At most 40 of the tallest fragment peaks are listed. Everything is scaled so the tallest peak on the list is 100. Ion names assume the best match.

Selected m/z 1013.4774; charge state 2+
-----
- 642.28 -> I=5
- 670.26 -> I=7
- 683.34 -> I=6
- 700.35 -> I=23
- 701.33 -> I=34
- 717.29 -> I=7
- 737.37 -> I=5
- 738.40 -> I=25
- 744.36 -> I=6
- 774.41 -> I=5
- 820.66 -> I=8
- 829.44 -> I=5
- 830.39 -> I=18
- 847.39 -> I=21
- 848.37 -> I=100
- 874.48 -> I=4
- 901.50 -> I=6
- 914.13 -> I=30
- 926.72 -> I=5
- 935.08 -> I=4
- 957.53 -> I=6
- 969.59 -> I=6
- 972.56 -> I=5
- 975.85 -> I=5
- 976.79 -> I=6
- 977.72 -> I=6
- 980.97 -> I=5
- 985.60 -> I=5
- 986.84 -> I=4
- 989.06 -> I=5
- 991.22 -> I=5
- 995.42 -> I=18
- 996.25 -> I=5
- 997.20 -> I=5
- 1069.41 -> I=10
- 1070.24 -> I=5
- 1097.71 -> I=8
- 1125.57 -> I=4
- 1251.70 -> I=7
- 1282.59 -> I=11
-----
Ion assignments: {"y5": 744.36, "y7": 972.56, "y8": 1069.41, "b9": 957.53, "b12": 1282.59, "y8 isotope": 1070.24}
Matches:
#1 VVVDVSQDDPEVQFTWY [60%]

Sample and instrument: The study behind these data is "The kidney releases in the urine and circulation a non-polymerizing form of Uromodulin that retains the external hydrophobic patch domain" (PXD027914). Species of origin: Homo sapiens. Sample conditions: method: Orbitrap Fusion Lumos, chymotrypsin digest, CID. Digestion: chymotrypsin. The peptide ions were fragmented by CID. Low-resolution MS/MS; allow 0.5 m/z on fragment masses.